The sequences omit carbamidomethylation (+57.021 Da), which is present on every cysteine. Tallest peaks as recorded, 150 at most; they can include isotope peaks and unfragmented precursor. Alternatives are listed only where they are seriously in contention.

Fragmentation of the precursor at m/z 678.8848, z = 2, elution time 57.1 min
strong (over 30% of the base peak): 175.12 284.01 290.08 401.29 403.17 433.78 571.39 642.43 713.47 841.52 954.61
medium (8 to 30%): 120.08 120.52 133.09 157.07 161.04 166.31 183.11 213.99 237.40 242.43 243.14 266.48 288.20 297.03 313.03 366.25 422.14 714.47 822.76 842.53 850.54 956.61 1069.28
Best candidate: CELIQAAGILLR
Probability correct: 99%
Alternatives: -
Formula: C59H105N17O17S
Identified fragments: 175.12 -> y1, 243.14 -> int EL, 288.20 -> y2, 290.08 -> b2, 401.29 -> y3, 403.17 -> b3, 571.39 -> y5, 642.43 -> y6, 713.47 -> y7, 714.47 -> y7 iso1, 841.52 -> y8, 954.61 -> y9

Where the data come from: Organism(s): Homo sapiens. The experiment used HCD for fragmentation.